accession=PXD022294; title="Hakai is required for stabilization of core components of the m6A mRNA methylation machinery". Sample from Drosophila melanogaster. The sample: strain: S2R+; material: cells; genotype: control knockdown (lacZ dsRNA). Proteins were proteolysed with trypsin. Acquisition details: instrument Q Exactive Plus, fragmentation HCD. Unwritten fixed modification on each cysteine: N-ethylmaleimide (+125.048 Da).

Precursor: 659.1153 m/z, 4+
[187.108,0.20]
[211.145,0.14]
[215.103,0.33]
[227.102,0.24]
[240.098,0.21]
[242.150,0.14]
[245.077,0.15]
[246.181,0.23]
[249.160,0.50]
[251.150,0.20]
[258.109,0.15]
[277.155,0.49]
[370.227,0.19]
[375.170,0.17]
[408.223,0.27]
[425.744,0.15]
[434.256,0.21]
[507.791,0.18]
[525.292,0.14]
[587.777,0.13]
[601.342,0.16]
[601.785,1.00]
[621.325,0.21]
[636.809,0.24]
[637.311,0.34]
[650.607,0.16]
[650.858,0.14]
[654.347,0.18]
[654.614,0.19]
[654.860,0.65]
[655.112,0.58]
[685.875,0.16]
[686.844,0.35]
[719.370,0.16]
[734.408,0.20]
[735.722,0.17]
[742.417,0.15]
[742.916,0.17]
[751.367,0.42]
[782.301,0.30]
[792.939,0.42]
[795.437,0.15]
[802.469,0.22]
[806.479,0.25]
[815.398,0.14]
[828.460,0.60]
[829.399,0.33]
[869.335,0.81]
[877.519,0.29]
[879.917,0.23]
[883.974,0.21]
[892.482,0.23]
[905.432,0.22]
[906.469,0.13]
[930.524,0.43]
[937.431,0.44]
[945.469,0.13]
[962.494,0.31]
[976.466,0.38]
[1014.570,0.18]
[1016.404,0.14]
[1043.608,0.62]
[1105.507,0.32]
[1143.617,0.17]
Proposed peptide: HLKLETQQATLQVEHAYVNALVK (prob. 99%)
Modified residues: none | Precursor error: -0.6 ppm | Backbone bonds with an ion: 11 of 22 | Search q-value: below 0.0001 | Observed mass: 2632.432 Da | Order taken from the database: H1-L2, K3-Q7, Q12-V13, Y17-L21, V22-K23
Ions assigned:
y2+	246.18
y7+	806.48
y8+	877.52
y9+	1014.57
y9++	507.79
y10+	1143.62
y12++	685.88
y13++	742.42
y14++	792.94
y15++	828.46
y16++	892.48
b2+	251.15
b7++	425.74
b9++	525.29
y16-NH3++	883.97
parent-H2O++++	654.61
parent-NH3++++	654.86
parent-NH3++++ iso1	655.11
y13++ iso1	742.92
Likely interfering peptide: KLSEYINNFSDEYCK, charge 3, m/z 659.97; its peaks: y2+ 375.17, b5+ 621.33, b6+ 734.41, y5+ 782.30, y6+ 869.34, b8+ 962.49, y7+ 1016.40